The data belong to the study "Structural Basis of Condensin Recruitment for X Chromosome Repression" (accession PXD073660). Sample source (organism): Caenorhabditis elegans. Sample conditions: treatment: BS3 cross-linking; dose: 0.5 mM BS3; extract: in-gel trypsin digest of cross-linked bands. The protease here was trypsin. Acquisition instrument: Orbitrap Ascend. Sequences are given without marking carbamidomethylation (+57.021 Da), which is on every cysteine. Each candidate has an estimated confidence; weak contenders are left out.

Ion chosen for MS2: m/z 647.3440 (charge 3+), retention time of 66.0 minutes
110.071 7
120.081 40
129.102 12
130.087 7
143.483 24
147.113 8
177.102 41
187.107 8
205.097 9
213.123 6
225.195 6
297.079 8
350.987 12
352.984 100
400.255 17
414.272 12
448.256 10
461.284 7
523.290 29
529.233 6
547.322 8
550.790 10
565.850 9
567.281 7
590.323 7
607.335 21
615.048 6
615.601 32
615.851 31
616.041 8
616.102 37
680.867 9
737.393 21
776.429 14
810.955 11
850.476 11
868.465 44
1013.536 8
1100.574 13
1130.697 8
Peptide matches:
1. GFDDDFIKLLTQFPK[Formyl]K: low
Neutral mass: 1939.010 Da
Annotated peaks: 868.465 y14^2+, 177.102 a2, 120.081 imm. F, 400.255 y3, 776.429 y6, 129.102 y1-18, 810.955 y13^2+, 565.850 y9^2+, 205.097 b2, 147.113 y1, 547.322 y4, 1130.697 y9, 130.087 y1-17